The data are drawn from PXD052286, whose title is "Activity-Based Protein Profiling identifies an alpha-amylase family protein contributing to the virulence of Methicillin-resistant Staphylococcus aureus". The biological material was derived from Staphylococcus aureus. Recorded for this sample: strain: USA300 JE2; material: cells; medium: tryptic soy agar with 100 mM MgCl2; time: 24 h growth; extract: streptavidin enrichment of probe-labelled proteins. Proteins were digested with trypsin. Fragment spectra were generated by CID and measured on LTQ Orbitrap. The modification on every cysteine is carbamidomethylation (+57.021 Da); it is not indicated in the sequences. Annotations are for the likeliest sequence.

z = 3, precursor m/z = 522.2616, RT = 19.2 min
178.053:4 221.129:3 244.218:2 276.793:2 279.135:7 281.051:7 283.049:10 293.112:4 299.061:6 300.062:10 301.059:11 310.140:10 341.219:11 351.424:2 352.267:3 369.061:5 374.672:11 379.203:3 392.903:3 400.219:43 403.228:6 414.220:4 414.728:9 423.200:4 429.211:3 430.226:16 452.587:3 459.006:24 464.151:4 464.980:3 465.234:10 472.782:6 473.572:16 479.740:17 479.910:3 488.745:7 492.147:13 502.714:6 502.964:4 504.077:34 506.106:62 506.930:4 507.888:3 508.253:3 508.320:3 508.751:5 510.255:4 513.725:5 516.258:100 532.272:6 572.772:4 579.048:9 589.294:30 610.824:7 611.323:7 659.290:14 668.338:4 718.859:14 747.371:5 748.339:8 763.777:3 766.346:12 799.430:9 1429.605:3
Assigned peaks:
- b_9-18^2, 374.672
- y_7^2, 400.219
- y_3, 403.228
- b_10-18^2, 423.200
- b_11-18^2, 479.740
- b_11^2, 488.745
- b_12-18^2, 508.253
- prec-18^3, 516.258
- y_4, 532.272
- b_13-18^2, 572.772
- y_5, 589.294
- y_12^2, 610.824
- y_12^2+i, 611.323
- y_13^2, 668.338
- y_14^2, 718.859
- y_15^2, 747.371
- b_9-18, 748.339
- b_9, 766.346
- y_7, 799.430
Proposed peptides:
1. AGTN(deam)GVHGAPLGEVER: probable, 95%
Modifications: deamidation on N4
Formula: C65H105N21O24
Error: -0.7 ppm
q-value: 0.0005